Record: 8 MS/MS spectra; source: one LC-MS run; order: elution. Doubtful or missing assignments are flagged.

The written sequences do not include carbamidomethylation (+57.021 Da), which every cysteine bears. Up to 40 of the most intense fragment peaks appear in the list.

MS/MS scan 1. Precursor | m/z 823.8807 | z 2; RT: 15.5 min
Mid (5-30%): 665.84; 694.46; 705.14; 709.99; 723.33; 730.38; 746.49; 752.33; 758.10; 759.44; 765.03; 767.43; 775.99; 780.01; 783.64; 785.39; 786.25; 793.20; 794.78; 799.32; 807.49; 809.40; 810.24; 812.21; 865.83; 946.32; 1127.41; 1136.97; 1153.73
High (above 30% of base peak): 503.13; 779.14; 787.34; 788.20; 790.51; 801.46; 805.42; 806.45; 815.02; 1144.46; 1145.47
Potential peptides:
1) MAGKDPTHGCGNFVR (confidence 99%)
Measured neutral mass: 1645.747 Da
Fragment ions: 503.13 [b5], 694.46 [y12(2+)], 752.33 [y6], 809.40 [y7], 815.02 [precursor-18(2+)], 946.32 [y8], 1127.41 [y10-17], 1144.46 [y10], 1145.47 [y10 iso1]

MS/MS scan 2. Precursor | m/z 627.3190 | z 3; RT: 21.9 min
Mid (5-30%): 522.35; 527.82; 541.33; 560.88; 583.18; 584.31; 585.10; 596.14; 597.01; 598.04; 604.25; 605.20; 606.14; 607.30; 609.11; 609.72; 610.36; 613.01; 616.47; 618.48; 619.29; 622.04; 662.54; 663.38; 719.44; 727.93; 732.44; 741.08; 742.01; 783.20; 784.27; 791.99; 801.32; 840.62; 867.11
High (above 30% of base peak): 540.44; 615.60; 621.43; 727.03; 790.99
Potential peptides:
1) QAGIGGEPVAAGAGCSPRPK (confidence 90%)
Measured neutral mass: 1878.935 Da
Fragment ions: 540.44 [b13(2+)], 584.31 [y5], 621.43 [precursor-18(3+)], 741.08 [b17(2+)], 801.32 [y7]

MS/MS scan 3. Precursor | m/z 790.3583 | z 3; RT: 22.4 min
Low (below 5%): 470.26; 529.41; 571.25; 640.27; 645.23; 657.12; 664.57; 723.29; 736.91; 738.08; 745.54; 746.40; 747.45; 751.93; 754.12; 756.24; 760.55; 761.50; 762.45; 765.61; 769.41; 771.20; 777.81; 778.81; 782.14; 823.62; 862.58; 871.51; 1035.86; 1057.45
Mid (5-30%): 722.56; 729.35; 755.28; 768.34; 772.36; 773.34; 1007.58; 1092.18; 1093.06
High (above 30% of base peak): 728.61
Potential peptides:
1) SAGDASHEGGGAEDAAGPRDAEITK (confidence 60%)
Measured neutral mass: 2368.053 Da
Fragment ions: 722.56 [y14(2+)], 755.28 [b8], 756.24 [b8 iso1], 1057.45 [y10]

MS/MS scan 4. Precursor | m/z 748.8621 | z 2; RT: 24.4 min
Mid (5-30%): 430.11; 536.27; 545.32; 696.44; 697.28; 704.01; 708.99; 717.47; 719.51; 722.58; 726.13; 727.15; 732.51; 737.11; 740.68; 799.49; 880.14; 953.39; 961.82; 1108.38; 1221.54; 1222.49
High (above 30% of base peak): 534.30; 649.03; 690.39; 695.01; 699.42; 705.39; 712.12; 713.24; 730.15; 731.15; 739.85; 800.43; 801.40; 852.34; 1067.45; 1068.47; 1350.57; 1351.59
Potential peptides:
1) VTNDNTFCRLEK (confidence 99%)
Measured neutral mass: 1495.710 Da
Fragment ions: 430.11 [b4], 534.30 [y8(2+)], 545.32 [y4], 649.03 [y10(2+)], 699.42 [y11(2+)], 705.39 [y5], 739.85 [precursor-18(2+)], 852.34 [y6], 953.39 [y7], 1067.45 [y8], 1068.47 [y8 iso1], 1108.38 [b9], 1221.54 [b10], 1222.49 [b10 iso1], 1350.57 [b11], 1351.59 [b11 iso1]

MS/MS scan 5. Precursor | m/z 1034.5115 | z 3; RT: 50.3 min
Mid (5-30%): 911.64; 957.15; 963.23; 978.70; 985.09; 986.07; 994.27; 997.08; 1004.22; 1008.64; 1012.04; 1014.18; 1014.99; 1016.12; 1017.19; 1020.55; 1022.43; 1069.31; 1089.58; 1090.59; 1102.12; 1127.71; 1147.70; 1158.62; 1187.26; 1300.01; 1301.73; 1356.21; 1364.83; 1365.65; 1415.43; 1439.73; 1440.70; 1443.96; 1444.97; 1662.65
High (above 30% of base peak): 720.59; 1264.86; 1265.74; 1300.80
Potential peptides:
1) NTGTEAPDYLATVDVDPKSPQYSQVIHR (confidence 90%)
Measured neutral mass: 3100.513 Da
Fragment ions: 720.59 [y12(2+)], 985.09 [y17(2+)], 1020.55 [y18(2+)], 1127.71 [y9], 1158.62 [y20(2+)], 1264.86 [y22(2+)], 1300.01 [y23(2+)], 1364.83 [y24(2+)], 1415.43 [y25(2+)], 1439.73 [y12], 1440.70 [y12 iso1], 1443.96 [y26(2+)], 1662.65 [b16]

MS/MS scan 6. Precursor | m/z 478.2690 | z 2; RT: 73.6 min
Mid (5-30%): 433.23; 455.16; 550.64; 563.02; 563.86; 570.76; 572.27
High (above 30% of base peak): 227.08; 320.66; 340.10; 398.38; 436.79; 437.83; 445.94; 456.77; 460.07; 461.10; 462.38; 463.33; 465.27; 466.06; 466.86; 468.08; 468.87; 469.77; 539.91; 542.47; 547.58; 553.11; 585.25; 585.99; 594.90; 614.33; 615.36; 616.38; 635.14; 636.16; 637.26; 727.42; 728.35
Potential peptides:
1) LNLGPAGSAR (confidence 90%)
Measured neutral mass: 954.523 Da
Fragment ions: 398.38 [b4], 728.35 [y8]

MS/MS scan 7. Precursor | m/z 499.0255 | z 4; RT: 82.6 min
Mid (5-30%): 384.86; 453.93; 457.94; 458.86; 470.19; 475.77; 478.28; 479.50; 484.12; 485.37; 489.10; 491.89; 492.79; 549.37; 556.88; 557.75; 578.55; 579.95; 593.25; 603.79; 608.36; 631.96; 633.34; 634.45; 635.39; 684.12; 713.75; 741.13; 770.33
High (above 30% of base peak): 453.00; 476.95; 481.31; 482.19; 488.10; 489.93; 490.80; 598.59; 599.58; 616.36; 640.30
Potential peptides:
1) AIATTVTYPMQTVQSILR (confidence 60%)
Measured neutral mass: 1992.073 Da
Fragment ions: 457.94 [b5], 488.10 [y4], 489.10 [y4 iso1], 616.36 [y5]

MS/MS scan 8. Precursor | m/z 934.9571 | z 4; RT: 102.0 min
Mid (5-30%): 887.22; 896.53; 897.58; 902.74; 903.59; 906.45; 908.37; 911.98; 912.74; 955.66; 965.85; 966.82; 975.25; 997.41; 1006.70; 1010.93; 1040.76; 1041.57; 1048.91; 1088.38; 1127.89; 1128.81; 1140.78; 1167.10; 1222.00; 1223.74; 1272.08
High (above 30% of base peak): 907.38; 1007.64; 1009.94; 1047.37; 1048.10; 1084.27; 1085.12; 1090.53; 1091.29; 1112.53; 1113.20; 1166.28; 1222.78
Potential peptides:
1) QINLELYASYVYLSMSCYFDRDDVALKNFAK (confidence 90%)
Measured neutral mass: 3735.799 Da
Fragment ions: 975.25 [y16(2+)], 1040.76 [y17(2+)], 1047.37 [y26(3+)], 1084.27 [y18(2+)], 1090.53 [y27(3+)], 1140.78 [y19(2+)], 1166.28 [y29(3+)], 1222.00 [y20(2+) or b20-18(2+)]

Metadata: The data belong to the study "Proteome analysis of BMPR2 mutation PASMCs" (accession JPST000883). Organism of origin: Mus musculus. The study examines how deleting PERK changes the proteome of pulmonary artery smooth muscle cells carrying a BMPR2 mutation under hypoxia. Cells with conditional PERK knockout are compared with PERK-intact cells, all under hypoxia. Sample conditions: material: pulmonary artery smooth muscle cells; treatment: hypoxia. Digest: trypsin. The experiment used Orbitrap Fusion ETD as its mass spectrometer. MS2 resolution: low (0.5 m/z tolerance).